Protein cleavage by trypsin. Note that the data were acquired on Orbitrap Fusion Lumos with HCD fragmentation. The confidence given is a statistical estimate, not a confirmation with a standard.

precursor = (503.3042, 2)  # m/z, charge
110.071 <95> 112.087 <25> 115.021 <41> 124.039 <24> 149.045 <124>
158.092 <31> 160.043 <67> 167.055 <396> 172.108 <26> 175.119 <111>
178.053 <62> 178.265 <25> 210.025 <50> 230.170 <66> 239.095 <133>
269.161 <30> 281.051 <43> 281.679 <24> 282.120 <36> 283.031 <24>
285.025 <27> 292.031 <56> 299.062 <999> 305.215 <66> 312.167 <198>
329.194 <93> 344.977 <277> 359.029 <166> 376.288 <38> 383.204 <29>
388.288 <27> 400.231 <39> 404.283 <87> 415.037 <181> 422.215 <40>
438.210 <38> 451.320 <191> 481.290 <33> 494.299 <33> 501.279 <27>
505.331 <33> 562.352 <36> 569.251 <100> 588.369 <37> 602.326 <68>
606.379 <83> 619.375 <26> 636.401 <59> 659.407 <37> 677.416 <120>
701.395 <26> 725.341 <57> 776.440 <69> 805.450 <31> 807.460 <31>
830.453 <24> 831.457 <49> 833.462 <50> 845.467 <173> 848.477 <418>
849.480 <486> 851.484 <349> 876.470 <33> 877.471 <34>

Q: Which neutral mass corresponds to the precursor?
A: 1004.594 Da, found by subtracting 1.00728 from the m/z and multiplying the difference by 2.

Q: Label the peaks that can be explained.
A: 175.119 = y1+, 329.194 = y3+, 400.231 = y4+, 501.279 = y5+, 602.326 = y6+, 404.283 = b1+, 505.331 = b2+, 606.379 = b3+, 677.416 = b4+, 158.092 = y1-NH3+, 312.167 = y3-NH3+, 383.204 = y4-NH3+, 588.369 = b3-H2O+, 659.407 = b4-H2O+, 376.288 = a1+, 494.299 = precursor-H2O++, 112.087 = imm R-NH3, 305.215 = intact tag

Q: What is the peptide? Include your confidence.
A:
- (+304.21)-VTTAPGR (99%)

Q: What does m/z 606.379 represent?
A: m/z 606.379 is assigned as b3+, that is, the first 3 residues (VTT), charge 1+.

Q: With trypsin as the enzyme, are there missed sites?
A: Missed cleavages: none.

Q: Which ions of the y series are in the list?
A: y1, y3, y4, y5 and y6.